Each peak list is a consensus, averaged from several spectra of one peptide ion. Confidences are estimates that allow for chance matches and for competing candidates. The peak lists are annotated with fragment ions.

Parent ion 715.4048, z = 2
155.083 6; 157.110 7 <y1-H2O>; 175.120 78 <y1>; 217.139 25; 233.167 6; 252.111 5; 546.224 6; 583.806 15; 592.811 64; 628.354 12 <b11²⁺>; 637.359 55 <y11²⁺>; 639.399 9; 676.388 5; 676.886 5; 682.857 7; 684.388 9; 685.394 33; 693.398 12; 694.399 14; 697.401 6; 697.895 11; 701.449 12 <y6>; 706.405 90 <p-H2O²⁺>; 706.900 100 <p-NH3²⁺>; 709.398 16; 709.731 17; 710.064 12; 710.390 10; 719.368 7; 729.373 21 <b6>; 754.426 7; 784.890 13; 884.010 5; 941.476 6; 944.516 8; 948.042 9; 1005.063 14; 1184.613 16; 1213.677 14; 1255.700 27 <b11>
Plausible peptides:
1. RTGWLDTVAVRR (85%)
2. something else (15%)
Modified residues: none | Molecular formula: C62H104N22O17 | Theoretical neutral mass: 1428.7950 Da | Share of listed intensity explained: 51% | Species: Escherichia coli

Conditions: The sample is from Escherichia coli. MS/MS fragmentation: HCD.